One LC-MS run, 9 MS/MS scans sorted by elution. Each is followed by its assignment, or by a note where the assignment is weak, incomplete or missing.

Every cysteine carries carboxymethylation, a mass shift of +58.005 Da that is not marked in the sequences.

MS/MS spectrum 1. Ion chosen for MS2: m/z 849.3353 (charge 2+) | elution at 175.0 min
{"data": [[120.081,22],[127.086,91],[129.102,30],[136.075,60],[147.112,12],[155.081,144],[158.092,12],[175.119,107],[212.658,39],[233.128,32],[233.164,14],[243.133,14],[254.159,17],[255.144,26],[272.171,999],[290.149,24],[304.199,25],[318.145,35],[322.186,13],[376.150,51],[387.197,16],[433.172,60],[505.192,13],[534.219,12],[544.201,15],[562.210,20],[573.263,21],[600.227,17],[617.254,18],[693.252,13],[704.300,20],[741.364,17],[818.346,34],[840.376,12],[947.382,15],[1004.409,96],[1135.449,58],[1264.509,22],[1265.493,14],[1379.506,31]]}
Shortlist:
1. GPYDEMGENMADDPR isolated at M+1	99%
Protein: Protein piccolo (PCLO, F7GR19)
Labelled peaks:
y2	272.171
b2	155.081
y1	175.119
y9	1004.409
a2	127.086
b4	433.172
imm(Y)	136.075
y10	1135.449
int(PYD)	376.150
b3	318.145
y7	818.346
y12	1379.506
y2-NH3	255.144
a3	290.149
y11	1264.509
y5	573.263
y6	704.300
b5	562.210
y2-H2O	254.159
y3	387.197
b5-H2O	544.201
y8	947.382
int(PYDE)	505.192
b6	693.252
y1-NH3	158.092
a5	534.219

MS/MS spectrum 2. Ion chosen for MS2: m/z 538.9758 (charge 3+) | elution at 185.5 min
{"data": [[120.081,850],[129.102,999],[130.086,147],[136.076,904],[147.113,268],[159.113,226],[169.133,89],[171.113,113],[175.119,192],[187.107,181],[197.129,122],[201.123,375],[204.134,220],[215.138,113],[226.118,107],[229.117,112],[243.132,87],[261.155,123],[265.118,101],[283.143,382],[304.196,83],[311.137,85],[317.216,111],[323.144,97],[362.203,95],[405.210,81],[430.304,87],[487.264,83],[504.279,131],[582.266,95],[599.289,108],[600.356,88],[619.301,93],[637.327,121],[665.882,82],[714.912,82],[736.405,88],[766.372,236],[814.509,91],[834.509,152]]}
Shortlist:
1. VSPTSAEKGDLVLLGK isolated at M+1	90%
Protein: G protein-regulated inducer of neurite outgrowth 1 (GPRIN1, F7CTE5)
Labelled peaks:
y1-H2O	129.102
y1	147.113
y3 2+	159.113
y2	204.134
b2	187.107
y1-NH3	130.086
y3	317.216
y8	814.509
y4	430.304
y13 2+	665.882

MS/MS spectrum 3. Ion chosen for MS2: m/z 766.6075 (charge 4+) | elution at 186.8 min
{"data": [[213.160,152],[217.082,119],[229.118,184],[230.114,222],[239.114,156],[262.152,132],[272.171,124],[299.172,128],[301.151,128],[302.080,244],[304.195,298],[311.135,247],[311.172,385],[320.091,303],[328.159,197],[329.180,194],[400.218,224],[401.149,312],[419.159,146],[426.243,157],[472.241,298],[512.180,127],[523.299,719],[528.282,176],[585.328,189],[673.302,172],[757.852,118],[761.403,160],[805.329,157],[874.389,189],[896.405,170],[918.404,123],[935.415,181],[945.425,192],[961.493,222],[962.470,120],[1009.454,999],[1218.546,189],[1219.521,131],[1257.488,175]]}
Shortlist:
1. VTQAQVCGTVPESGDRCPELDTHPPGPR isolated at M+1	90%
Labelled peaks:
y18 2+	1009.454
y5	523.299
b3-H2O	311.172
int(CGT)	320.091
int(CGT-H2O)	302.080
b4	400.218
int(TQ)	230.114
int(QAQ)	328.159
b3	329.180
int(LD)	229.118
b5	528.282
y18 3+	673.302
y16 2+	896.405
y7	761.403
y4	426.243
int(TH)	239.114
int(VCGT)	419.159
y5 2+	262.152
int(AQV)	299.172
int(TQA)	301.151
y2	272.171
int(ES)	217.082
y13-H2O 2+	757.852

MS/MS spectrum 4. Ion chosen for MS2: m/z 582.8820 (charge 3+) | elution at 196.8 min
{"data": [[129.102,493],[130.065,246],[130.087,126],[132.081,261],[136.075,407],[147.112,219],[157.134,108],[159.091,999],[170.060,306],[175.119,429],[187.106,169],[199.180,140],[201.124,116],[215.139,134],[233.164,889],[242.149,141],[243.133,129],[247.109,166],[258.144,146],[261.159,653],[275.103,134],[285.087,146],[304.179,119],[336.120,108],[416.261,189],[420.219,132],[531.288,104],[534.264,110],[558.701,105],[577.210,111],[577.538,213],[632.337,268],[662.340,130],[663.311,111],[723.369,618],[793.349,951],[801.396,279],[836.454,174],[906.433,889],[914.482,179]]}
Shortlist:
1. WDVDDWDNENSSAR and a calcium ion in place of two protons (+37.947 Da), position not fixed by the fragments	40%
Labelled peaks:
imm(W)	159.091
y1	175.119
y4	420.219
precursor-NH3 3+	577.210
y6	663.311
y5	534.264
y9 2+	558.701

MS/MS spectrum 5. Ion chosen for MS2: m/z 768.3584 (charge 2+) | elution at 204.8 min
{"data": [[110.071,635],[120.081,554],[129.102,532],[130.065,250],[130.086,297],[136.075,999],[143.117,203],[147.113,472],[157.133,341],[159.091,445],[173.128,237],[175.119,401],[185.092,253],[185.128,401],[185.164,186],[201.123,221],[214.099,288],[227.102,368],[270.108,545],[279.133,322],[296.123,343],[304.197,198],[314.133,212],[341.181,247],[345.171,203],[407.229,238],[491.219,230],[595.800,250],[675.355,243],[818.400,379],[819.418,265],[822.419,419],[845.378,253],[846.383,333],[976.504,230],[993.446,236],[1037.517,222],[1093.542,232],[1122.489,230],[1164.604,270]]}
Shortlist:
1. KEM[+15.9949]HCGVASRWR isolated at M+2	25%
2. DPTVEFPPDLCSR isolated at M+2	20%
Labelled peaks under the best match:
imm(H)	110.071
imm(W)	159.091
y1	175.119
b3-CH4SO	341.181
y5	675.355
y7-H2O 2+	407.229

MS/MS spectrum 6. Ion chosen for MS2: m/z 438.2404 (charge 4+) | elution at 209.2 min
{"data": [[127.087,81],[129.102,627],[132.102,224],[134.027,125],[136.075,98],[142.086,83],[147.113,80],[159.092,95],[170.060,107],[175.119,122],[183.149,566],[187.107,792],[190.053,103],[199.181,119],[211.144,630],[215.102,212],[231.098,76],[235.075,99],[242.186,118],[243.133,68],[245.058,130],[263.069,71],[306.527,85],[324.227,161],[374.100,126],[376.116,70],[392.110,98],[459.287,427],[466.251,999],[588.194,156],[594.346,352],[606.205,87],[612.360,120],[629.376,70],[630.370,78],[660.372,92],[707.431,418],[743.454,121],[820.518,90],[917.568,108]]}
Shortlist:
1. DVCTELLPLIKPHGR isolated at M+1	99%
Protein: Carbonyl reductase (NADPH) (CBR1, U3D585)
Labelled peaks:
y4	466.251
a2	187.107
int(LP)	211.144
int(LP-CO)	183.149
y8 2+	459.287
y6	707.431
y5	594.346
b2	215.102
int(LLP)	324.227
b5-H2O	588.194
int(CT-H2O)	245.058
int(CTE-H2O)	374.100
y1	175.119
int(IK)	242.186
y8	917.568
int(CT-CO)	235.075
int(CTE)	392.110
y7	820.518
b5	606.205
y8 3+	306.527
int(TE)	231.098
int(CT)	263.069
b3	376.116
int(EL)	243.133

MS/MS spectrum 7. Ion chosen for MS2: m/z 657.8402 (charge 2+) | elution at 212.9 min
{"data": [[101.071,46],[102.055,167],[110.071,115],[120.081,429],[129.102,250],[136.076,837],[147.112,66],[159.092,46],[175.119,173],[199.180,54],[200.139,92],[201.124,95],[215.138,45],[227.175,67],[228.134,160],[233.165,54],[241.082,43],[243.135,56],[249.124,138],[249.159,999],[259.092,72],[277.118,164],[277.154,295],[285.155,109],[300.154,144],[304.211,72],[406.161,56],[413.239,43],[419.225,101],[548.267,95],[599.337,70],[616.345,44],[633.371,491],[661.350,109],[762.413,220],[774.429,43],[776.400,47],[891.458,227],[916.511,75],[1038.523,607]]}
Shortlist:
1. YIFEEPFTIR	99%
Labelled peaks:
a2	249.159
imm(Y)	136.076
y8	1038.523
y5	633.371
imm(F)	120.081
b2	277.154
y7	891.458
y6	762.413
y1	175.119
imm(E)	102.055
int(FE)	277.118
int(FT)	249.124
int(EE)	259.092
int(FEE)	406.161
int(TI)	215.138
y5-NH3	616.345
int(EE-H2O)	241.082

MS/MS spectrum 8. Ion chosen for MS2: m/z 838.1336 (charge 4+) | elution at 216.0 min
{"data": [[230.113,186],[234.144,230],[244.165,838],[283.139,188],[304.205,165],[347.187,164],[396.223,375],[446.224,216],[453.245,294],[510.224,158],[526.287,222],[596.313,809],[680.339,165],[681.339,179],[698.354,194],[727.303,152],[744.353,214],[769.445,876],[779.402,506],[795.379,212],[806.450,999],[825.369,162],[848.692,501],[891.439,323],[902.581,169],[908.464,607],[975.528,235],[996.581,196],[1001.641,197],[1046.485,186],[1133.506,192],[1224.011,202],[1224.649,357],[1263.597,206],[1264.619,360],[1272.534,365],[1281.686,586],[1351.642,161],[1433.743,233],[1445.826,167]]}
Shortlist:
1. KPAQGNPLPPQIFN[+0.9840]GDRYCGDYDSFFESK	45%
Labelled peaks:
b8	806.450
b6	596.313
y21 3+	848.692
y21 2+	1272.534
y2	234.144
y6	744.353
y20 2+	1224.011
int(PPQIFN[+0.9840])	698.354
b7 2+	347.187

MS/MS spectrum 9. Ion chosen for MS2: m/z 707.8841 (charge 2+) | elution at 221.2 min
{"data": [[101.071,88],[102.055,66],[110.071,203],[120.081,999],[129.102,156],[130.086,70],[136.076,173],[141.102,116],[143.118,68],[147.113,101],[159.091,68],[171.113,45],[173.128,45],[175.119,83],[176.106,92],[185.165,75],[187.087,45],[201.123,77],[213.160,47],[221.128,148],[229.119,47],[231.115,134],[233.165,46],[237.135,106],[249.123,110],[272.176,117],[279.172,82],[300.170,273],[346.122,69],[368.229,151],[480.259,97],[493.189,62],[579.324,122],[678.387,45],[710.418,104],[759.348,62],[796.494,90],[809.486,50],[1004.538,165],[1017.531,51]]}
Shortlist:
1. FTEDLVGSVVHVL	85%
Protein: MTOR-associated protein MEAK7 (KIAA1609, U3BDR2)
Labelled peaks:
imm(F)	120.081
imm(H)	110.071
y3	368.229
a2	221.128
b2-H2O	231.115
b2	249.123
int(VH)	237.135
y7	710.418
int(DL-CO)	201.123
int(TED)	346.122
imm(E)	102.055
b4	493.189
y8	809.486
int(DL)	229.119
y2-H2O	213.160

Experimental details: The study's record names Callithrix jacchus and Mus musculus. The digestion used trypsin. MS2 spectra: HCD, acquired on Q Exactive HF-X.